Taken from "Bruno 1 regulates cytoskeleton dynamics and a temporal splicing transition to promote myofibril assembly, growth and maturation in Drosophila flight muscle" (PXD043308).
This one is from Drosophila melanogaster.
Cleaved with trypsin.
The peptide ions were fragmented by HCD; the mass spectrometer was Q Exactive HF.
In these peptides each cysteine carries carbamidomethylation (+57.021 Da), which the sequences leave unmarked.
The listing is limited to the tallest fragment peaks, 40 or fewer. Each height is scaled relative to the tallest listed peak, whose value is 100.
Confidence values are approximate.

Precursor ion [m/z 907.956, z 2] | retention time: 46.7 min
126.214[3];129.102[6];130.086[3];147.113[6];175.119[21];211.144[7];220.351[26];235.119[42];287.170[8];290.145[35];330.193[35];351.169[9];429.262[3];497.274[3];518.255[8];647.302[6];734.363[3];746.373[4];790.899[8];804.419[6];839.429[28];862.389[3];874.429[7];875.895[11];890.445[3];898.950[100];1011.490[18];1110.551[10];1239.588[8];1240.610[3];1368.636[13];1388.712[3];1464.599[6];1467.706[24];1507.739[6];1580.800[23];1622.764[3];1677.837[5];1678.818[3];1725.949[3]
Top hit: HPLVEEVHQVEIDDR 0.99
Modified residues: none | Monoisotopic mass: 1813.8959 Da | Explained intensity: 81% | Backbone bonds with an ion: 13 of 14 | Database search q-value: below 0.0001 | From protein: RE01362p (SpdS, Q86P04) | Location: 115-129 | Organism: Drosophila melanogaster | Observed mass: 1813.897 Da
Annotation:
175.119 → y1+
211.144 → internal PL
235.119 → b2+
290.145 → y2+
330.193 → b3-H2O+
429.262 → b4-H2O+
518.255 → y4+
647.302 → y5+
734.363 → y12++
746.373 → y6+
790.899 → y13++
804.419 → b7+
839.429 → y14++
874.429 → y7+
898.950 → p-H2O++
1011.490 → y8+
1110.551 → y9+
1239.588 → y10+
1368.636 → y11+
1467.706 → y12+
1507.739 → b13-H2O+
1580.800 → y13+
1622.764 → b14-H2O+
1677.837 → y14+